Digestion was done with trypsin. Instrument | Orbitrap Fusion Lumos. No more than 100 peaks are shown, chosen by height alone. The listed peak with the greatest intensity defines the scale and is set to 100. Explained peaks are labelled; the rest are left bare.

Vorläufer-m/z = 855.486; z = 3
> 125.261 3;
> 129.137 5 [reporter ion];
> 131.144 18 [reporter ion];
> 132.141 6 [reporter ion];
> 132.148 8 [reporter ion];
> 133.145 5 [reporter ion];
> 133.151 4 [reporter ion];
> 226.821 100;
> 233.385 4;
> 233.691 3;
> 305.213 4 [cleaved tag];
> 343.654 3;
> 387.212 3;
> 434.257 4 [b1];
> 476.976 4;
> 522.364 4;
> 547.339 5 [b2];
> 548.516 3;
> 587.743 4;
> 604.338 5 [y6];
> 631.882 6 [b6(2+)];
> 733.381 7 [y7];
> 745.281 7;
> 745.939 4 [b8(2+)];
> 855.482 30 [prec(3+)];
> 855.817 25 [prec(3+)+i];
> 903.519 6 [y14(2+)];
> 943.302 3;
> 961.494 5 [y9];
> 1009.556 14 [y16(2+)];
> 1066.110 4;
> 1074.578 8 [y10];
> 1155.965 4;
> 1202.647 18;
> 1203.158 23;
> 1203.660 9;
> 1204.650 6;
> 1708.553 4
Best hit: (tmtpro)-Q(deam)LPDK(tmtpro)AIDLIDEAASSIR
Confidence in the match: 0.90
Could also be: n/a
PTMs: a TMTpro tag on the N-terminus, deamidation on Q1 and a TMTpro tag on K5
Elemental formula: C100[13C]14H192N24[15N]4O37
Matched intensity: 45%
Bonds covered: 8 of 17
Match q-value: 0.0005
Observed mass: 2563.436 Da
Residues whose order the peaks leave open: P3-D4, K5-A6, I7-D8, I10-D11, A13-R18